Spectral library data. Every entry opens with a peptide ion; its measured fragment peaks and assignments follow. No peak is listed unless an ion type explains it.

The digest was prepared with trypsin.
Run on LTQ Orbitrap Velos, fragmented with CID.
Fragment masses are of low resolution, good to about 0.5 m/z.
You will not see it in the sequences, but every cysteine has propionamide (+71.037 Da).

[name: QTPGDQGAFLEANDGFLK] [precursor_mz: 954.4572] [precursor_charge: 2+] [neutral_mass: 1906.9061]
Mass,Intensity,Ion
464.28,4,y4
481.17,3,b5-18
667.25,3,b7-17
693.29,2,y6
694.33,1,y6 isotope
738.27,4,b8-17
739.30,1,b8-17 isotope
764.38,8,y7
765.38,3,y7 isotope
840.12,100,y16^2
885.37,3,b9-17
893.41,7,y8
894.44,3,y8 isotope
902.37,1,b9
945.60,20,precursor-18^2
1006.49,7,y9
1007.54,3,y9 isotope
1144.46,2,b11
1153.59,9,y10
1154.56,5,y10 isotope
1281.64,6,y12
1282.64,4,y12 isotope
1329.79,6,b13
1330.79,4,b13 isotope
1409.66,7,y13
1410.73,7,y13 isotope
1444.60,1,b14
1678.77,3,y16
1679.80,3,y16 isotope
Match probability: 99%

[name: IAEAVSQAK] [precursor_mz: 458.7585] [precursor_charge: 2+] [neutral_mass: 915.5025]
Mass,Intensity,Ion
157.15,8,a2
185.07,26,b2
218.18,4,y2
314.21,12,b3
346.29,7,y3
385.23,18,b4
416.25,4,y4-17
433.26,45,y4
434.27,5,y4 isotope
449.94,50,precursor-18^2
484.30,18,b5
532.35,30,y5
533.37,7,y5 isotope
571.37,4,b6
603.40,41,y6
604.48,8,y6 isotope
699.48,3,b7
732.48,100,y7
733.44,25,y7 isotope
770.48,4,b8
803.54,19,y8
804.57,5,y8 isotope
Match probability: 99%

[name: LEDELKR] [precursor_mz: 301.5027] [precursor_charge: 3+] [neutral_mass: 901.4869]
Mass,Intensity,Ion
208.71,24,y3^2
243.14,7,b2
273.21,6,y4^2
330.80,44,y5^2
358.25,3,b3
386.34,54,y6-18^2
395.34,100,y6^2
487.25,3,b4
Match probability: 99%

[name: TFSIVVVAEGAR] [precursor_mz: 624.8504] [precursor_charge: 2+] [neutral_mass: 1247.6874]
Mass,Intensity,Ion
221.10,14,a2
303.11,36,y3
431.15,32,b4-18
432.18,61,y4
503.23,71,y5
530.29,33,b5-18
548.33,30,b5
602.36,82,y6
603.51,12,y6 isotope
615.70,100,precursor-18^2
629.38,11,b6-18
647.35,19,b6
701.41,97,y7
718.48,14,a7
746.39,31,b7
799.50,21,b8-18
800.49,93,y8
817.49,27,b8
913.61,13,y9
928.54,12,b9-18
946.42,31,b9
1000.57,62,y10
Match probability: 99%